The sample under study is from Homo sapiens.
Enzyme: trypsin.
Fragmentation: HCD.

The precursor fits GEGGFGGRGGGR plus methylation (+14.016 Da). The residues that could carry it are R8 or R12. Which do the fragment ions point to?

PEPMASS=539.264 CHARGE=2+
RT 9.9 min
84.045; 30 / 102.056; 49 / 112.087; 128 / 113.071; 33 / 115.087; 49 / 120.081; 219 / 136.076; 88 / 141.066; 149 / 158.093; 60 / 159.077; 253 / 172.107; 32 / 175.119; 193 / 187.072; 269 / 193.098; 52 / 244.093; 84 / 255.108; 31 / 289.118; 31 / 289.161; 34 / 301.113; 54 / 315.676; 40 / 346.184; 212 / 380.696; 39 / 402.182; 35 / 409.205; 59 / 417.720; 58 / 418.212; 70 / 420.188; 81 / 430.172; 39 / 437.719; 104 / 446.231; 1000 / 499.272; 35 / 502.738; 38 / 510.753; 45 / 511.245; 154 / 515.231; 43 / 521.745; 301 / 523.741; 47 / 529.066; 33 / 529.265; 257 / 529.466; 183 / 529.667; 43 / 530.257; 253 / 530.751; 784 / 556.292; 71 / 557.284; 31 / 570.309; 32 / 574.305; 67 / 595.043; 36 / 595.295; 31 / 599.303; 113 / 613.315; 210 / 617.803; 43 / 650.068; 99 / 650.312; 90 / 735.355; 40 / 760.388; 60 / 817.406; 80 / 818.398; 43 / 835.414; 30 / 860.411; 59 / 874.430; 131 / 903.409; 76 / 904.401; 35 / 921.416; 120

The site is R8: GEGGFGGR[Methyl]GGGR. Modification at R8 explains y1 at 175.119, y4 at 346.184 and b11 at 903.409; modification at R12 does not.

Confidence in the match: 99%
Fragment assignments: y10++ = 446.231, precursor-NH3++ = 530.751, b2 = 187.072, a2 = 159.077, precursor-H2O++ = 530.257, immonium F = 120.081, y4 = 346.184, y7-NH3 = 613.315, y1 = 175.119, y10-NH3 = 874.430, immonium R-NH3 = 112.087, y10-NH3++ = 437.719, b3 = 244.093, y9-NH3 = 817.406, b11 = 903.409, y6-NH3 = 556.292, y1-NH3 = 158.093, y8-NH3 = 760.388, y9-NH3++ = 409.205, y9++ = 417.720, b4 = 301.113, immonium E = 102.056, y11++ = 510.753, y7++ = 315.676, y8-NH3++ = 380.696, b5-H2O = 430.172, y5-NH3 = 499.272, y3 = 289.161, immonium E-H2O = 84.045